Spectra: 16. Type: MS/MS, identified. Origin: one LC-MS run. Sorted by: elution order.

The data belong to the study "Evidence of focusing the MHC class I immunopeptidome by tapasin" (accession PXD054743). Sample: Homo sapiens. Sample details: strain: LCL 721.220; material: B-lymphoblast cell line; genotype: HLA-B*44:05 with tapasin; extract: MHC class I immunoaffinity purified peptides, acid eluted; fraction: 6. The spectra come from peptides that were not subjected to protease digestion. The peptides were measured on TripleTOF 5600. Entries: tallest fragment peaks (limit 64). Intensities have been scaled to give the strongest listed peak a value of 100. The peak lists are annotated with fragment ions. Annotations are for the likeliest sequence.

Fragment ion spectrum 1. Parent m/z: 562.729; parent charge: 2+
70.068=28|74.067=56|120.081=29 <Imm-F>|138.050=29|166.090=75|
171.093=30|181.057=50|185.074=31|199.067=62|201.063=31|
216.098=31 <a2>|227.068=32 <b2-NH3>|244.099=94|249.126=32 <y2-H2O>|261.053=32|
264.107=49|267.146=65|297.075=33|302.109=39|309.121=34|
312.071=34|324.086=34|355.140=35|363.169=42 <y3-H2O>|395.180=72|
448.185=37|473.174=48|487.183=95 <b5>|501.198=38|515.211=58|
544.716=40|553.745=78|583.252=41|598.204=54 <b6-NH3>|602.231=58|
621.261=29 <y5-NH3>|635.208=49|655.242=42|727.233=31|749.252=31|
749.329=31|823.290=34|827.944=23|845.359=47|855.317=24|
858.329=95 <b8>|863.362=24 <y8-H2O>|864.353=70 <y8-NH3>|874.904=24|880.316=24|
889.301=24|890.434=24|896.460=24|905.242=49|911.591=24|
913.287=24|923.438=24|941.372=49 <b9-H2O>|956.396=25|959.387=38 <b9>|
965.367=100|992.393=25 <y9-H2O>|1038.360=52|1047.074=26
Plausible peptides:
1) NEDGAQENTF 0.85
Formula: C45H65N13O21
Residues the ladder does not order: N1-A5, Q6-N8

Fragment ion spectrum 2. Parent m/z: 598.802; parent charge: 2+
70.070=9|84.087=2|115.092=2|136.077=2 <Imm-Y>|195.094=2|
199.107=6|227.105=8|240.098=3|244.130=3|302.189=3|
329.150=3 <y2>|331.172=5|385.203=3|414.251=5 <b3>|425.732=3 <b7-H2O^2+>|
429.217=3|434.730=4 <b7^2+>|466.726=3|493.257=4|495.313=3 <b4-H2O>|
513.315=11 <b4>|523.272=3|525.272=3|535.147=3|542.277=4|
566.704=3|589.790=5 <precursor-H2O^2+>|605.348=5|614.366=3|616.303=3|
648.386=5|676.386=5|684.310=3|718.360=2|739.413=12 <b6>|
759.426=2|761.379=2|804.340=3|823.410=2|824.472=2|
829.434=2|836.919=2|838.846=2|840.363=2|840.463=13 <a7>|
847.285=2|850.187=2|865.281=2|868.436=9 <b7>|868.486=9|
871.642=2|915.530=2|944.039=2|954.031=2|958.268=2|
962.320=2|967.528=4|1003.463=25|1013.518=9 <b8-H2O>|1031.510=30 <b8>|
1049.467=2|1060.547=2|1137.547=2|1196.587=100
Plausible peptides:
1) REKVPEEYF 0.98
Formula: C55H81N13O17
Residues the ladder does not order: R1-K3, P5-E6

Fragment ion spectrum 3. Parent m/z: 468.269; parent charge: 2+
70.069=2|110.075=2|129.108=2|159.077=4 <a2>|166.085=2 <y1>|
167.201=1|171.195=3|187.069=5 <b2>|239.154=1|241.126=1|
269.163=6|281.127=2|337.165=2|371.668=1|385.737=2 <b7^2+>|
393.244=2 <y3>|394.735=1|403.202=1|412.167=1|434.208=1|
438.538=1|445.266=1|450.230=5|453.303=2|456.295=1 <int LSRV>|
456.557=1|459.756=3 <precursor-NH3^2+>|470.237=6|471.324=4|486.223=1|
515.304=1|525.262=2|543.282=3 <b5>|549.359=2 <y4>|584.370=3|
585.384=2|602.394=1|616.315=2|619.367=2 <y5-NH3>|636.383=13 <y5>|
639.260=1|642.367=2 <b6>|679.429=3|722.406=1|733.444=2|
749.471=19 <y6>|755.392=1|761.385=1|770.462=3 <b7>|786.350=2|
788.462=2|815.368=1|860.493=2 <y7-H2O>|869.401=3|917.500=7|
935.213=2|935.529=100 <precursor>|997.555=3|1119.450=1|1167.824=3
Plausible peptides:
1) GELSRVKF 0.90
Formula: C42H70N12O12
Residues the ladder does not order: G1-E2

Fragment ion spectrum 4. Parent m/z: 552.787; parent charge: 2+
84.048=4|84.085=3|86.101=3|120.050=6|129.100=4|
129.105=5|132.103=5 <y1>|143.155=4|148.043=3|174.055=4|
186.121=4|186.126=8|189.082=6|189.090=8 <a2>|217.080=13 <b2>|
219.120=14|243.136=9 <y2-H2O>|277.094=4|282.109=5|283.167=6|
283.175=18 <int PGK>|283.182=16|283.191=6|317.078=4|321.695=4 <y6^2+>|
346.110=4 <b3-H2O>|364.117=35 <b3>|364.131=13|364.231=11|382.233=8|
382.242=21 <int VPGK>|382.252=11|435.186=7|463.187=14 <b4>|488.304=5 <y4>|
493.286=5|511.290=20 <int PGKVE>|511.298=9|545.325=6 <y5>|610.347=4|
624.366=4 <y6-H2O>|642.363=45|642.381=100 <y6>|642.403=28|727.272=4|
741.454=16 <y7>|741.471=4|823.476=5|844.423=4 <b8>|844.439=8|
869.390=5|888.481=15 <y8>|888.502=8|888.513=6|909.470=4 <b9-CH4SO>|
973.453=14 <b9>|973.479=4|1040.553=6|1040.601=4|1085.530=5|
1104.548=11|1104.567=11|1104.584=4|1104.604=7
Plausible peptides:
1) SEM[+15.9949]VPGKVEL 0.99
Formula: C47H81N11O17S
Residues the ladder does not order: S1-E2, K7-V8

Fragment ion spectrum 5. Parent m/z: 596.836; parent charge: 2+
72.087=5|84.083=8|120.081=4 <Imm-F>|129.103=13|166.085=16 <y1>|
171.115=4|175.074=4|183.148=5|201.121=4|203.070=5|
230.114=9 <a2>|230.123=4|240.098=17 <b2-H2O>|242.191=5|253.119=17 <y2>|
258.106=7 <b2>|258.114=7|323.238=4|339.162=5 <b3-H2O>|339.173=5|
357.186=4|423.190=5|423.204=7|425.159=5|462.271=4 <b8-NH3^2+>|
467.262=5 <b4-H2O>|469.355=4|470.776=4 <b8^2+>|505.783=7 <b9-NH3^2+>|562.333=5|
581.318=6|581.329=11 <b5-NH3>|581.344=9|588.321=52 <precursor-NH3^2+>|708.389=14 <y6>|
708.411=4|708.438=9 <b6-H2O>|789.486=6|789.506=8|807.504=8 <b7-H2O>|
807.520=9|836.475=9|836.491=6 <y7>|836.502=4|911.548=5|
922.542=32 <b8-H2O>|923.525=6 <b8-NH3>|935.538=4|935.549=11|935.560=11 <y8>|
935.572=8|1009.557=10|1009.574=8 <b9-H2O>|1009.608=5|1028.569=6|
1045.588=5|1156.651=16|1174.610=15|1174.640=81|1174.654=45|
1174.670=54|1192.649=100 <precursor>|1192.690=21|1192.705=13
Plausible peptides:
1) QEVKLKVDSF 0.99
Formula: C54H89N13O17
Residues the ladder does not order: Q1-E2, L5-D8

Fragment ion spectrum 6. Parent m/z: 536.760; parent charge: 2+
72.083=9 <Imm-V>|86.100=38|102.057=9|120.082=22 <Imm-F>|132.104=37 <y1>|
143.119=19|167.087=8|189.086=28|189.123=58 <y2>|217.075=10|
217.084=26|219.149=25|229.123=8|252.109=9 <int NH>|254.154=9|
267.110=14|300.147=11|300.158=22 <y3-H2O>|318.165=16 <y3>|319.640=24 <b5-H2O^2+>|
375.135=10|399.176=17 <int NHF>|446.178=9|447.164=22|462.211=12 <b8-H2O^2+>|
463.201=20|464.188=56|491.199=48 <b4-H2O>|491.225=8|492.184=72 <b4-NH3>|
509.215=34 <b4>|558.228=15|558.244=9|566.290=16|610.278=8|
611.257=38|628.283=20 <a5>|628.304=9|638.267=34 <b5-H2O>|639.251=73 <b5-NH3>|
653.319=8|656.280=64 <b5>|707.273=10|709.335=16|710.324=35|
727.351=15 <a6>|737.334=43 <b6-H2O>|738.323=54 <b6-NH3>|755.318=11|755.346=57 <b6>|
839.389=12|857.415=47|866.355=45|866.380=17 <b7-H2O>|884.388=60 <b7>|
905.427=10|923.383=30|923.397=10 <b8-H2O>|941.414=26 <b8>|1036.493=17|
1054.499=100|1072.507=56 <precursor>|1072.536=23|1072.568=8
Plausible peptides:
1) QENHFVEGL 0.98
Formula: C47H69N13O16
Residues the ladder does not order: Q1-H4

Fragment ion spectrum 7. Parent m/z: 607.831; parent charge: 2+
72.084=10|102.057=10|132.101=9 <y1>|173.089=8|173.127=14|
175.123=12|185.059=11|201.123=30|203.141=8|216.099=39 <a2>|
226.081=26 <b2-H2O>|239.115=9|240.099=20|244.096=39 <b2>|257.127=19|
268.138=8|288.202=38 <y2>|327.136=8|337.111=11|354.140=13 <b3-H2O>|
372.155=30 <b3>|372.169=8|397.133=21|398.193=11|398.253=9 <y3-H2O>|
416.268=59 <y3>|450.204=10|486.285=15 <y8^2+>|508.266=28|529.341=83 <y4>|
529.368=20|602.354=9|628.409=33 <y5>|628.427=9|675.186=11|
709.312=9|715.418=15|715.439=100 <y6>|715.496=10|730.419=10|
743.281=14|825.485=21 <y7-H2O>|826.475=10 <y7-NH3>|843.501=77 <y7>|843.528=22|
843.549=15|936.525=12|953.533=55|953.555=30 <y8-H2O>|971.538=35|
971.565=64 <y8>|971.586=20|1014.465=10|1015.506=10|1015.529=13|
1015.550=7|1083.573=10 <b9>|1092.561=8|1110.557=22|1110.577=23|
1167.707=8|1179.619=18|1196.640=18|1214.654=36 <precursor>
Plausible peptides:
1) NEQQSVLQRI 0.99
Formula: C50H87N17O18
Residues the ladder does not order: N1-E2

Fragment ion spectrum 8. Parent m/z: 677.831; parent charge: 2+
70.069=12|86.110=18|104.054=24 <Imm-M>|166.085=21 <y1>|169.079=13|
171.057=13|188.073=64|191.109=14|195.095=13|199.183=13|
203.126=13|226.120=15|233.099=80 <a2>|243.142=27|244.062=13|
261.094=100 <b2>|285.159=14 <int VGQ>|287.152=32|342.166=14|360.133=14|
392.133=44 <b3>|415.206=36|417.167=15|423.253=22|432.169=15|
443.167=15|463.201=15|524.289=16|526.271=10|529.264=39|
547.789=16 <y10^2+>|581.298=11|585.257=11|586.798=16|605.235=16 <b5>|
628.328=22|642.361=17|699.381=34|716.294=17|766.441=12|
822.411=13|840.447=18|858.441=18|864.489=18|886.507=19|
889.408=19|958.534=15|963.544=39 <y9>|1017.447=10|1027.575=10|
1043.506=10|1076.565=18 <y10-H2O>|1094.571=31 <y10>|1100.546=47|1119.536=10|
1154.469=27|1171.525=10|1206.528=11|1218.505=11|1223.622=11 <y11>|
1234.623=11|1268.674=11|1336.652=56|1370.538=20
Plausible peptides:
1) MEMVNKVGQTAF 0.90
Formula: C58H95N15O18S2
Residues the ladder does not order: V4-N5, K6-A11

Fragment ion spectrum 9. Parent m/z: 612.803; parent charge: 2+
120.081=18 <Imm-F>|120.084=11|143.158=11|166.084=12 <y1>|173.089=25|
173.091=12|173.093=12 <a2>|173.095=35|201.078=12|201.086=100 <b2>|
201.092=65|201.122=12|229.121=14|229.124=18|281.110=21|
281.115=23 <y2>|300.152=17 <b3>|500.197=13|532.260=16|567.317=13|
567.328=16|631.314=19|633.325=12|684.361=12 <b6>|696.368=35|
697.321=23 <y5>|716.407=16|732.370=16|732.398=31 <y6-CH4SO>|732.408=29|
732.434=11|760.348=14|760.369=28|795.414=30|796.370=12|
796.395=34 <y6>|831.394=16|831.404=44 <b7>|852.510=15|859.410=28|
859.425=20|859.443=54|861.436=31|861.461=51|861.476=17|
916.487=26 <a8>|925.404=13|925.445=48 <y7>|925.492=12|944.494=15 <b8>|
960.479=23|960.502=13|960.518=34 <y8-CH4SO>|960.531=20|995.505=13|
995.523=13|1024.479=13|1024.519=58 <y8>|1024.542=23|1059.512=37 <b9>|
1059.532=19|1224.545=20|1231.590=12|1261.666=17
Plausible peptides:
1) AEVEVRM[+15.9949]IDF 0.99
Formula: C53H85N13O18S
Residues the ladder does not order: A1-E2

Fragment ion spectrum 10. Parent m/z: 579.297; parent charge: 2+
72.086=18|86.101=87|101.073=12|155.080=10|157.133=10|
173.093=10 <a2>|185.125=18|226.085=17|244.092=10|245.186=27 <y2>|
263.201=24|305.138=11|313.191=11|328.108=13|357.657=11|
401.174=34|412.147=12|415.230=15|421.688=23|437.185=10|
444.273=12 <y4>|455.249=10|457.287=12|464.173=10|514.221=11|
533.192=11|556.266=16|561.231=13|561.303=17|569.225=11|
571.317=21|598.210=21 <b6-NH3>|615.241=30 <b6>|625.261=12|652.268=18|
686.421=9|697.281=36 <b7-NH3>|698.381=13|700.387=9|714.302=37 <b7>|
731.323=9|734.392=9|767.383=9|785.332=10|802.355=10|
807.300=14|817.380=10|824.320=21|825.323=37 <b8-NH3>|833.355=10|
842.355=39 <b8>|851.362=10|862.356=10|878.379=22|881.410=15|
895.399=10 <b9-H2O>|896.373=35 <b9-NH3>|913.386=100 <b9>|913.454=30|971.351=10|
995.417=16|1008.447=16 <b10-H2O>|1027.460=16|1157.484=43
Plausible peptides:
1) AEENGNVQALL 0.90
Formula: C48H80N14O19
Residues the ladder does not order: A1-N6

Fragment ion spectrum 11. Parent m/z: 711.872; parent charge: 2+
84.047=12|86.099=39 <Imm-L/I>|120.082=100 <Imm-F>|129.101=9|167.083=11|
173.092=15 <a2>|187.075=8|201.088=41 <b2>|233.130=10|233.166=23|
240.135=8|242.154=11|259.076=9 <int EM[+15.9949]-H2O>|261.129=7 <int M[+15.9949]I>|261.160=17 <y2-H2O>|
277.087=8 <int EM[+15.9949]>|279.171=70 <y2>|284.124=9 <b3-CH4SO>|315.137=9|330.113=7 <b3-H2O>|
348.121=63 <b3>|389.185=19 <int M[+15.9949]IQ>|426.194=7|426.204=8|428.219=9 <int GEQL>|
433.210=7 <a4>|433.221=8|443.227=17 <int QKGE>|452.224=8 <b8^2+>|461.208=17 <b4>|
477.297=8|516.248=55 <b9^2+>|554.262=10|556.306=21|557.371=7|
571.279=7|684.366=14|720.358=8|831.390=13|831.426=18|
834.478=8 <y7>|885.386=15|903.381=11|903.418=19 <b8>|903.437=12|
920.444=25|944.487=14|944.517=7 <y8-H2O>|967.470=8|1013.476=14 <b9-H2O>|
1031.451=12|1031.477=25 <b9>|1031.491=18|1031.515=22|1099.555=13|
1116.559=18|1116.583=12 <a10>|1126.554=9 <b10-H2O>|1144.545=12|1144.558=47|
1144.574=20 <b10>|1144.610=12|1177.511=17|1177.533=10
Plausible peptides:
1) AEM[+15.9949]IQKGEQLFL 0.99
Formula: C63H103N15O20S
Residues the ladder does not order: A1-E2, K6-E8, F11-L12

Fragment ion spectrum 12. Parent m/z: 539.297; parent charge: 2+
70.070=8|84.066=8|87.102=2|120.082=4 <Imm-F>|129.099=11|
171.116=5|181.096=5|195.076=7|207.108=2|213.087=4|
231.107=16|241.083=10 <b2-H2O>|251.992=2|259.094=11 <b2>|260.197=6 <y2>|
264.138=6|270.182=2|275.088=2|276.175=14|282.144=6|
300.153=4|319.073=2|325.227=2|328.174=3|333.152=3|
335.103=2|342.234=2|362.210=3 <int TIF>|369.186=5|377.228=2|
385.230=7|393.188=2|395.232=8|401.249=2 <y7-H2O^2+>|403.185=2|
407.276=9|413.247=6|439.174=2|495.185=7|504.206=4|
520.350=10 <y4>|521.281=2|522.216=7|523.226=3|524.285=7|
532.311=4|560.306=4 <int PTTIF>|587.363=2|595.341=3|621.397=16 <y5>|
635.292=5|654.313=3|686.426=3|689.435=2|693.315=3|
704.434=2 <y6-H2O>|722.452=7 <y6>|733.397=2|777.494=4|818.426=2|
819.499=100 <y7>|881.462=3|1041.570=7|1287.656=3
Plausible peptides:
1) EEPTTIFKL 0.99
Formula: C50H80N10O16
Residues the ladder does not order: I6-F7, K8-L9

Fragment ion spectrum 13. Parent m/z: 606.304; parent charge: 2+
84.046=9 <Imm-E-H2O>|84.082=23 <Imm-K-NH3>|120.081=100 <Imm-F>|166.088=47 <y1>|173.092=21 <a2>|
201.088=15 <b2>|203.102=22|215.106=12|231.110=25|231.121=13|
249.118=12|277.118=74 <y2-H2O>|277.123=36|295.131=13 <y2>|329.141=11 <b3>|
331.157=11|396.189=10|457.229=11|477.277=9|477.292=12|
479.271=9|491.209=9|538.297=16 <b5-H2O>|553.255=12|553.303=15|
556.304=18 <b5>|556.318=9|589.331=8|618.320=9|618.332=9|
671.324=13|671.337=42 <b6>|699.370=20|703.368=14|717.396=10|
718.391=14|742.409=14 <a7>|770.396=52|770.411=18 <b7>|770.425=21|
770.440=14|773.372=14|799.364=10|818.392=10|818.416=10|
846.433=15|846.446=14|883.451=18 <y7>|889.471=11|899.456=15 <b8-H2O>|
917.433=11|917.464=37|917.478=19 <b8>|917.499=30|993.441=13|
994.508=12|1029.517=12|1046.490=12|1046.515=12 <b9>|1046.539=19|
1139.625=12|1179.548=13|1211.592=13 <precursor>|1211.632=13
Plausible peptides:
1) AEQKVDVFEF 0.99
Formula: C56H82N12O18
Residues the ladder does not order: A1-E2, K4-V5

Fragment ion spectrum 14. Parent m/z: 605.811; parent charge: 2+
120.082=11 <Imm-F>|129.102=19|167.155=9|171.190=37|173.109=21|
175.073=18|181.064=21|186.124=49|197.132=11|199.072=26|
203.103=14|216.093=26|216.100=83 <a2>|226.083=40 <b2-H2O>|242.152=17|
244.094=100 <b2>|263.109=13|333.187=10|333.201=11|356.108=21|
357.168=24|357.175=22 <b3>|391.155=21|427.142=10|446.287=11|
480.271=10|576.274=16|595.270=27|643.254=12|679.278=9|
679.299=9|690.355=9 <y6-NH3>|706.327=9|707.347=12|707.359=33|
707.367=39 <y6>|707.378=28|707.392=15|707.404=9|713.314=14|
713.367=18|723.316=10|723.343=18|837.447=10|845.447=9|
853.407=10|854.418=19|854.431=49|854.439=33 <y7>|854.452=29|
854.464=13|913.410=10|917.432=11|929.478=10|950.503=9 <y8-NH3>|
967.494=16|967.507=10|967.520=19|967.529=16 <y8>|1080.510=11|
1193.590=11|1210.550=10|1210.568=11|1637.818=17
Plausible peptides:
1) NELFGKFDQI 0.90
Formula: C56H83N13O17
Residues the ladder does not order: N1-E2, G5-I10

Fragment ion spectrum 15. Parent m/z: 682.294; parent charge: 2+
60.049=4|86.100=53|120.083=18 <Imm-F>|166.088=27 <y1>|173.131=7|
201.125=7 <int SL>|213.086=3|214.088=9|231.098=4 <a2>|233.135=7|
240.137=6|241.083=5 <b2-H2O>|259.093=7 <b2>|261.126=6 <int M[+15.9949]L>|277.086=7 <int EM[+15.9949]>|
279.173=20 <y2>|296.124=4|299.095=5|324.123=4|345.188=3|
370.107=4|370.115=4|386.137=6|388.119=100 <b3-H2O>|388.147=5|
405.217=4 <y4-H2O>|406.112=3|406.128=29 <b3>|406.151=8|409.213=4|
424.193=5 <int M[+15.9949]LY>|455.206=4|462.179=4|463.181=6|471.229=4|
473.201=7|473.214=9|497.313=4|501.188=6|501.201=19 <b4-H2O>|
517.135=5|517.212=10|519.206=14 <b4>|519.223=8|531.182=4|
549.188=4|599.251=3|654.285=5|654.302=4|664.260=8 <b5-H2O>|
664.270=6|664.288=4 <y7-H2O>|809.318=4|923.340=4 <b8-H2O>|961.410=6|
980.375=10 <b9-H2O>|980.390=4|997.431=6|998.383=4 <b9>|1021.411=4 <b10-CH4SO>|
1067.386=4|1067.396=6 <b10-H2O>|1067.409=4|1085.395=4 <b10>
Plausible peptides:
1) EEM[+15.9949]LYGDSGSLF 0.99
Formula: C59H86N12O23S
Residues the ladder does not order: Y5-G9

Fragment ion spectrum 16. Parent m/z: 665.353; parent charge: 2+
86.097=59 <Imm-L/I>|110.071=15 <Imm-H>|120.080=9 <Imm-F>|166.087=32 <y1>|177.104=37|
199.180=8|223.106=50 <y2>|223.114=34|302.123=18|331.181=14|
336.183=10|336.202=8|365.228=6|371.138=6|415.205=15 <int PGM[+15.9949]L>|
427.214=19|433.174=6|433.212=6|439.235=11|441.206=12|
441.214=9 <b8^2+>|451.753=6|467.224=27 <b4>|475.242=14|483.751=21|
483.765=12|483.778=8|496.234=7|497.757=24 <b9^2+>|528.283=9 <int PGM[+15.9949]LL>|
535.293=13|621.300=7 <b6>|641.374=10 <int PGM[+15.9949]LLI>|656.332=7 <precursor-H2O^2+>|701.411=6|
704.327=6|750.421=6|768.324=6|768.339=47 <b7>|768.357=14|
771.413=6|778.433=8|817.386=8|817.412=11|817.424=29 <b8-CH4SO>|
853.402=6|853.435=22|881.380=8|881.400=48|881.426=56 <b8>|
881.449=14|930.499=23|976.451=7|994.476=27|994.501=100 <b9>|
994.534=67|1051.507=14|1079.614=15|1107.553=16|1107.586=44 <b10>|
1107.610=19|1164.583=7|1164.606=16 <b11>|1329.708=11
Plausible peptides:
1) SEIHPGM[+15.9949]LLIGF 0.98
Formula: C61H96N14O17S
Residues the ladder does not order: S1-H4, P5-G6